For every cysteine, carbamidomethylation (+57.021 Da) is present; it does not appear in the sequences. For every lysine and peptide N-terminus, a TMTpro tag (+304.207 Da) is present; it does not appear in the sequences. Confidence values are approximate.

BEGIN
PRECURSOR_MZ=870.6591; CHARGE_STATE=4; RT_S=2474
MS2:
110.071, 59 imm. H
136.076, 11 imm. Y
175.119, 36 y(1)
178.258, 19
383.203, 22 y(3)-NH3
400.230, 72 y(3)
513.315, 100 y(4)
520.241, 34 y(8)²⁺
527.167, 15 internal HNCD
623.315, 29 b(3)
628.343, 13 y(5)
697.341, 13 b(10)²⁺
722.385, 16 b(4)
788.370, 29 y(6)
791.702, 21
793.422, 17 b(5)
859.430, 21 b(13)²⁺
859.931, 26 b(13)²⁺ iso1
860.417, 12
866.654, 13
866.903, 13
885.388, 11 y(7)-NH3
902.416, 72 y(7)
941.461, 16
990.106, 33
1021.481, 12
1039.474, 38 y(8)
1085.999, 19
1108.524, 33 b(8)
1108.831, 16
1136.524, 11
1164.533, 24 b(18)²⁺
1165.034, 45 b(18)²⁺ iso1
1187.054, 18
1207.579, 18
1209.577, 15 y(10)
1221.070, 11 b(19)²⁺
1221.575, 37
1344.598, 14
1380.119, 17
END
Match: GTCVAAEDQ[+0.9840]RPINYCETGLHNCDIPQR
ID confidence: 65%
Not ruled out: GTCVAAEDQRPIN[+0.9840]YCETGLHNCDIPQR (20%)
From protein: Nidogen-1 (Nid1, P10493)
Location: 746-772
Organism: Mus musculus
Neutral mass: 3478.607 Da

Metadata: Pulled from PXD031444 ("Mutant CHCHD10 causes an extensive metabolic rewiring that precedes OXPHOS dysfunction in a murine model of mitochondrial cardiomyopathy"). Source species: Mus musculus. The sample: material: heart. Proteins were subjected to digestion with trypsin. The fragmentation method was HCD, and the measurements were made on Orbitrap Fusion Lumos.